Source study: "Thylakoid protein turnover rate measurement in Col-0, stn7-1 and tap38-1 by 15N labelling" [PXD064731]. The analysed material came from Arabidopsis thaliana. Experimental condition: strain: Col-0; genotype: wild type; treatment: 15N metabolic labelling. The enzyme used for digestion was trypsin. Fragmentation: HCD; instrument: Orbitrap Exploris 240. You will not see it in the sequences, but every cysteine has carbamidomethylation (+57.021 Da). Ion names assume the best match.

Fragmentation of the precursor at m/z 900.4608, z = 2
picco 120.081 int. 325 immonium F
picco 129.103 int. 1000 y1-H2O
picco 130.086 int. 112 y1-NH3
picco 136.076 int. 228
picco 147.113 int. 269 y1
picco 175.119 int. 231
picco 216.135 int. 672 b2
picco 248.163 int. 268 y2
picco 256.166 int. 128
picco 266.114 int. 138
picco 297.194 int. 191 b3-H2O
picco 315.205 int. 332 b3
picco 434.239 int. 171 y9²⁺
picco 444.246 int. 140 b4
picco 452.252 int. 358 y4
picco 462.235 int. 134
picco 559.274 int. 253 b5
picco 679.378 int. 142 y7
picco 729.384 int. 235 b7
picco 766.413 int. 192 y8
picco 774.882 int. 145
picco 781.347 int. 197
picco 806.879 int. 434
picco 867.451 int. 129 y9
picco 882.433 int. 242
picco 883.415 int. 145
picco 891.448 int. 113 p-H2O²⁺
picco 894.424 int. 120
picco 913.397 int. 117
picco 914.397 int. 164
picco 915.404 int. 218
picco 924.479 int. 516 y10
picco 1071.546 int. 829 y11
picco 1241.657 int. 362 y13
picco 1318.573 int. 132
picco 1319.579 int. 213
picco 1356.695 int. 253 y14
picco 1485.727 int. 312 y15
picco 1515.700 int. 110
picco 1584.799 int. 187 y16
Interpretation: SKVEDGIFGTSGGIGFTK
Certainty: 0.99
Modifications: none; Error: -1.7 ppm; Intensity explained: 70%; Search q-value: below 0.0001; Neutral mass: 1798.907 Da; Stretches of unproven order: S1-K2, G6-I7, G12-I14, G15-F16